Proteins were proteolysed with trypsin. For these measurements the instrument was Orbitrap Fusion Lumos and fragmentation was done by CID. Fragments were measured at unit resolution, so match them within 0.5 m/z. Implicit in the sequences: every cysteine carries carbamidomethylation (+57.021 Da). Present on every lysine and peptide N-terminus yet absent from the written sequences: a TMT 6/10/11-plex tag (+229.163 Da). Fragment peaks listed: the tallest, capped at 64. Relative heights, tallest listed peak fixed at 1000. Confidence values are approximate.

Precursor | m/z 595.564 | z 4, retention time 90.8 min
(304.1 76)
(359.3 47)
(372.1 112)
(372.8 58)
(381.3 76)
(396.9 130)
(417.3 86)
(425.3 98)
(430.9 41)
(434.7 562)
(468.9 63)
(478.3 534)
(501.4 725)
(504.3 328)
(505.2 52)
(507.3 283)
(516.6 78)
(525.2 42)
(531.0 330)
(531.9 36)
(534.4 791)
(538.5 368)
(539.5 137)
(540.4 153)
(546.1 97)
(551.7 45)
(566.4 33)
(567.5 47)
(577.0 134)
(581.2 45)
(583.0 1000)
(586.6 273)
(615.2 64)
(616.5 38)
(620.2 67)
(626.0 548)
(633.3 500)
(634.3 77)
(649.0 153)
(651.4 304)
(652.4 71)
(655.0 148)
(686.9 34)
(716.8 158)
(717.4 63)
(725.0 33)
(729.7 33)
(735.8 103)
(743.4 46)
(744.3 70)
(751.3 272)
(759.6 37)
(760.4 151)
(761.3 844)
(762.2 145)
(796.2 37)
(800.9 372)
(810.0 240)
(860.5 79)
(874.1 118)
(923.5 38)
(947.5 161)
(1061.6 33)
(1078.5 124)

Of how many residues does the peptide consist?
17 residues in total.

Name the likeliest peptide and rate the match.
{"LWM[Oxidation]AEAQSGTGQLQEQK": 0.99}

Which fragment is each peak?
504.3 -> y(2), 633.3 -> y(3), 761.3 -> y(4), 381.3 -> y(4)^2, 716.8 -> y(11)^2, 947.5 -> b(6), 810.0 -> b(13)^2, 874.1 -> b(14)^2, 800.9 -> b(13)-18^2, 501.4 -> a(2), 505.2 -> y(2) M+1, 634.3 -> y(3) M+1, 762.2 -> y(4) M+1

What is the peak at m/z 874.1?
The peak at m/z 874.1 is the ion b(14)^2, which here means the first 14 residues (LWMAEAQSGTGQLQ), charge 2+.

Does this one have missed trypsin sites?
The peptide contains none.

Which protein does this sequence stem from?
AP-4 complex accessory subunit RUSC1 (RUSC1, Q9BVN2), residues 468 to 484.

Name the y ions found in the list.
y2, y3, y4 and y11.